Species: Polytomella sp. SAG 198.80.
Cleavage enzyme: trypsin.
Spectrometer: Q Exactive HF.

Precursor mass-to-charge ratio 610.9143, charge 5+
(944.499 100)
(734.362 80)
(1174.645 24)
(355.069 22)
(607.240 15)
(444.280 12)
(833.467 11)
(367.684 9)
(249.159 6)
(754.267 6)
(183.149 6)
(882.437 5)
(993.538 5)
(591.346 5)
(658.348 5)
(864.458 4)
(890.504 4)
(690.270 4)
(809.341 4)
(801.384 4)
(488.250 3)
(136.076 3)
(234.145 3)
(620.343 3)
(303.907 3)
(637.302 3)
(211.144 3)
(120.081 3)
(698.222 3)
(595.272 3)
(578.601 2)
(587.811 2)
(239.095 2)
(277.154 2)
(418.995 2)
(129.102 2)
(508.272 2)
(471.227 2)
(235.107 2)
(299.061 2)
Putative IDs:
1) KDM[+15.9949]TDM[+15.9949]LDFAALHNIKPMIELFPLSK: 90%
Modifications: oxidation on M3 and oxidation on M6 | Chemical formula: C137H220N32O40S3 | Calculated monoisotopic mass: 3049.5327 Da | Cleavages seen: 8 of 25 | Source protein: Alcohol dehydrogenase-like C-terminal domain-containing protein (PPAR00522_LOCUS15429, A0A7S0V6N0) | Neutral mass: 3049.535 Da
Fragment matches: y10+ at 1174.645, b5+ at 607.240, y4+ at 444.280, y7+ at 833.467, b6+ at 754.267, y5+ at 591.346, y15++ at 890.504, b6-CH4SO+ at 690.270, b14-H2O++ at 809.341, y2+ at 234.145, immonium F at 120.081, y1-H2O+ at 129.102, int(PMIE) at 471.227